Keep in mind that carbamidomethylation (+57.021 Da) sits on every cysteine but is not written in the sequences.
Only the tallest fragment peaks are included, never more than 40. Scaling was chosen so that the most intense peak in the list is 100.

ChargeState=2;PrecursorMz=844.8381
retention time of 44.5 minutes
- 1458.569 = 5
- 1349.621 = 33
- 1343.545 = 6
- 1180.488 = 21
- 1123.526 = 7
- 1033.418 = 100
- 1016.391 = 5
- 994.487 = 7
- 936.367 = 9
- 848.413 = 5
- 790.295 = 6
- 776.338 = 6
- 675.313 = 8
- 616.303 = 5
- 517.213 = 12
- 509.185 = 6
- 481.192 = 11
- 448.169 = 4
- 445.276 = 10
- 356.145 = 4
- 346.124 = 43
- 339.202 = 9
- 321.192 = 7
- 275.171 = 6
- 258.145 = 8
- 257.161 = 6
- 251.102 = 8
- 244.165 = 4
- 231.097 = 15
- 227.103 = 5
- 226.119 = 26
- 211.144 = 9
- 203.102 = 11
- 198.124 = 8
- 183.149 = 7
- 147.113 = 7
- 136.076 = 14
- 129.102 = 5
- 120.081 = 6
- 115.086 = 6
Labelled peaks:
  616.303 y5
  776.338 y6
  936.367 y7
  1033.418 y8
  517.213 y8^2+
  1180.488 y9
  1343.545 y10
  1458.569 y11
  231.097 b2
  346.124 b3
  509.185 b4
  226.119 y2-H2O
  227.103 y2-NH3
  1016.391 y8-NH3
  203.102 a2
  481.192 a4
  790.295 int PCCSER
  120.081 F immonium
  136.076 Y immonium
First choice: TEDYFPCCSERPQ
Confidence: 99%
Modified residues: only the fixed ones
Molecular formula: C70H101N19O26S2
Error: +0.6 ppm
Share of listed intensity explained: 65%
Bond coverage: 7 of 12
Source protein: Biogenesis of lysosome-related organelles complex 1 subunit 4 (BLOC1S4, Q9NUP1)
Location: 204-216
Organism: Homo sapiens
Neutral mass: 1687.662 Da
Stretches of unproven order: T1-E2, S9-Q13

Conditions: The sample is from Homo sapiens. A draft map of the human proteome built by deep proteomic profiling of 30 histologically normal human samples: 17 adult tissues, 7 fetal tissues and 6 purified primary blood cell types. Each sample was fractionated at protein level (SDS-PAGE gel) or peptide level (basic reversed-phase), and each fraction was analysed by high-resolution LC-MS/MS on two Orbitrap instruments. Sample conditions: clinical group: histologically normal; time: adult; material: pancreas; extract: basic reversed-phase peptide fractionation; method: basic reversed-phase fractionation, LTQ Orbitrap Elite; fraction: 20. Fragmentation = HCD.